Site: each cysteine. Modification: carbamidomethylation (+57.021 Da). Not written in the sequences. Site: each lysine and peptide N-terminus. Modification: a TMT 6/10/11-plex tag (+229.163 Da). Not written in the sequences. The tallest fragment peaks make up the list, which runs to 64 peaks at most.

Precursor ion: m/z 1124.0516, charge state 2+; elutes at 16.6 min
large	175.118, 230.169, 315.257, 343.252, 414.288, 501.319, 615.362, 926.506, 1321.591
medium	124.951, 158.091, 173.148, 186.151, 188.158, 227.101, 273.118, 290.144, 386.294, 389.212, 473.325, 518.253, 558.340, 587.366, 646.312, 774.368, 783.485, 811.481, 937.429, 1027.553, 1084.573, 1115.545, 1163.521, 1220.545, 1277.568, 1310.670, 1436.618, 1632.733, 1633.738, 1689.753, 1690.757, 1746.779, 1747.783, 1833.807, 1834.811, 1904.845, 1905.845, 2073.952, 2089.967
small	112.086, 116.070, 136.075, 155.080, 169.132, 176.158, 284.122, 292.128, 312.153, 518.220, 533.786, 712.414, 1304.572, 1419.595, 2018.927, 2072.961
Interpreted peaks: 175.118 = y1+ +R, 290.144 = y2+ +D, 389.212 = y3+ +V, 518.253 = y4+ +E, 646.312 = y5+ +Q, 774.368 = y6+ +Q, 937.429 = y7+ +Y, 1163.521 = y9+ +PE, 1220.545 = y10+ +G, 1321.591 = y11+ +T, 1436.618 = y12+ +D, 1632.733 = y14+ +PV, 1689.753 = y15+ +G, 1746.779 = y16+ +G, 1833.807 = y17+ +S, 1904.845 = y18+ +A, 343.252 = b1+ +L, 414.288 = b2+ +A, 501.319 = b3+ +S, 558.340 = b4+ +G, 615.362 = b5+ +G, 712.414 = b6+ +P, 811.481 = b7+ +V, 926.506 = b8+ +D, 1027.553 = b9+ +T, 1084.573 = b10+ +G, 1310.670 = b12+ +PE, 158.091 = y1-NH3+, 273.118 = y2-NH3+, 1304.572 = y11-NH3+, 1419.595 = y12-NH3+, 315.257 = a1+, 386.294 = a2+, 473.325 = a3+, 587.366 = a5+, 783.485 = a7+, 1115.545 = prec-NH3++, 155.080 = int. GP, 227.101 = int. PE, 284.122 = int. GPE, 292.128 = int. YQ, 312.153 = int. PVD, 518.220 = int. PEYQ, 112.086 = imm. R-NH3, 136.075 = imm. Y, 230.169 = tag ion, 1633.738 = y14+ 13C, 1690.757 = y15+ 13C, 1747.783 = y16+ 13C, 1834.811 = y17+ 13C, 1905.845 = y18+ 13C
Possible peptides:
  LASGGPVDTGPEYQQEVDR: 99%
Modified residues: only the fixed ones
Elemental formula: C93[13C]4H152N25[15N]O35
Calculated mass: 2246.1018 Da
Error: -5.8 ppm
Intensity explained: 93%
Cleavages seen: 17 of 18
Precursor neutral mass: 2246.089 Da

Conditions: The protein sample was treated with trypsin for digestion. Method used for fragmentation: HCD.